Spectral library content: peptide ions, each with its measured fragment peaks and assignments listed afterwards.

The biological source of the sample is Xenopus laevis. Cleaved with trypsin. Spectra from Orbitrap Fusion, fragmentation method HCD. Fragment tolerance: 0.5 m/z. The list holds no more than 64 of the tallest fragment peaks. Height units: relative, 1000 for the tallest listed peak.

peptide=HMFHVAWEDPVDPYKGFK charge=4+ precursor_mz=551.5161
(129.15,435) <y1-H2O>
(130.09,271)
(147.01,380) <y1>
(157.07,1000)
(185.16,429)
(199.20,234)
(211.21,113)
(215.12,104)
(227.14,142)
(233.12,209)
(258.08,103)
(277.31,343) <b4^2+>
(312.15,209)
(343.20,934)
(344.20,219)
(351.25,287) <y3>
(362.36,191) <b6^2+>
(370.24,374) <y6^2+>
(414.27,146)
(427.87,199) <y7^2+>
(439.16,269)
(446.07,213)
(455.51,143) <b7^2+>
(486.46,231)
(534.14,207)
(562.77,182)
(577.35,565) <b9^2+>
(630.24,180)
(647.34,142)
(652.14,132) <b5>
(654.21,128)
(658.83,160)
(675.86,310)
(722.29,87) <y6-NH3>
(723.35,161) <b6>
(724.26,135)
(739.37,219) <y6>
(740.40,168)
(780.39,105)
(831.16,95)
(832.36,113)
(834.38,103)
(842.25,75)
(854.34,203) <y7>
(855.43,118) <y7 M+1>
(918.33,729) <b15-H2O^2+ or b15-NH3^2+>
(919.31,682)
(920.60,70)
(954.46,68)
(955.52,84) <b16^2+>
(987.82,68)
(1007.33,31)
(1017.58,93)
(1038.10,41)
(1050.56,134) <y9>
(1051.81,57)
(1068.48,46)
(1103.33,30)
(1125.32,68)
(1151.53,47)
(1155.60,32)
(1166.83,34)
(1181.66,36)
(1350.42,50)
P(correct): 0.99